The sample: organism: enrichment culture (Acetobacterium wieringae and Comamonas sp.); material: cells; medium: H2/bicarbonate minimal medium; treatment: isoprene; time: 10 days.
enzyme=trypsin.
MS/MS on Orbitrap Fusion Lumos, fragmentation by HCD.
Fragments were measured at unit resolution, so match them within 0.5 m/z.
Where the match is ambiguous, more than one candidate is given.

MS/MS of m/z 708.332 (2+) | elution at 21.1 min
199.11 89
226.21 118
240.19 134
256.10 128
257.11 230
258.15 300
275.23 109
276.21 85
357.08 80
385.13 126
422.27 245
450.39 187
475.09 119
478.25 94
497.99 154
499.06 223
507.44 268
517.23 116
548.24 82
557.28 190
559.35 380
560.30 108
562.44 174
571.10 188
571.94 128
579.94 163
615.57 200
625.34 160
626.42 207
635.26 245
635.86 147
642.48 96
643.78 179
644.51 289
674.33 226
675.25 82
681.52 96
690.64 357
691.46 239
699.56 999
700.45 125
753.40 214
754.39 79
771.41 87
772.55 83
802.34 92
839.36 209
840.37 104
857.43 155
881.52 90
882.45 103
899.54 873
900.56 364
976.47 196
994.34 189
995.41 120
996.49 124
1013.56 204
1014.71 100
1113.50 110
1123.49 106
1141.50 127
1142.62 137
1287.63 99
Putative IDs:
1. EGSENPKDHFQK | 0.99
Modified residues: none | Share of listed intensity explained: 59% | Cleavages seen: 9 of 11 | Measured neutral mass: 1414.649 Da | Order not shown by the fragments: E1-G2, Q11-K12
Fragment annotation: p-H2O++ = 699.56 | y7 = 899.54 | y4 = 559.35 | y7 iso1 = 900.56 | y2-NH3 = 258.15 | y8++ = 507.44 | y3 = 422.27 | y2-H2O or b3-NH3 = 257.11 | y5 = 674.33 | b8-H2O = 839.36 | y8 = 1013.56 | y10++ = 615.57 | b9-H2O = 976.47 | b9 = 994.34 | y7++ = 450.39 | b8 = 857.43 | y9 = 1142.62 | b3-H2O = 256.10 | b10 = 1141.50 | b4-H2O = 385.13 | y8-NH3 = 996.49 | b9 iso1 = 995.41 | b5 = 517.23 | a10 = 1113.50 | y2 = 275.23 | y4 iso1 = 560.30 | b10-H2O = 1123.49 | y7-NH3 = 882.45 | y8 iso1 = 1014.71 | y6 = 802.34 | y7-H2O = 881.52 | y5 iso1 = 675.25